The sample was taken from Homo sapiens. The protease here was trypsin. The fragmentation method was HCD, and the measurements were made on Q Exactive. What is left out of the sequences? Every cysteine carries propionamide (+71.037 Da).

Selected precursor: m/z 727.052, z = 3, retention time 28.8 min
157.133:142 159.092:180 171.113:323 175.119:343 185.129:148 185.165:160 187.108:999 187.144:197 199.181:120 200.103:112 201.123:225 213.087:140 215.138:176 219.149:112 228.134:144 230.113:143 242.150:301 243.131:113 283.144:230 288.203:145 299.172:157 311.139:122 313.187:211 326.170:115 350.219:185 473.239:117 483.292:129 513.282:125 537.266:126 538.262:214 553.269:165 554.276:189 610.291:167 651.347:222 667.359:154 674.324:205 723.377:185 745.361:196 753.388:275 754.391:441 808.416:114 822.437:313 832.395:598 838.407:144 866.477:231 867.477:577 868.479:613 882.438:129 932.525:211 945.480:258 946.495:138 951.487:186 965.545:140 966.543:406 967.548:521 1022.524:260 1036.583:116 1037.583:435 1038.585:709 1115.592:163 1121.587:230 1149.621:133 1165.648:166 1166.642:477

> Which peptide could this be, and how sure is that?
1. IVHTIEEIEGLISAHDQFK - 99%

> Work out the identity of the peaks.
537.266 y4
674.324 y5
745.361 y6
832.395 y7
945.480 y8
473.239 y8++
1115.592 y10
350.219 b3
822.437 b7
1121.587 b10
185.165 a2

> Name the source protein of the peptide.
Alpha-actinin-4 (ACTN4, O43707), residues 556 to 574.

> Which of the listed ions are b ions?
b3, b7 and b10.

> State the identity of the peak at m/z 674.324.
m/z 674.324 corresponds to y5, i.e. the last 5 residues (HDQFK), charge 1+.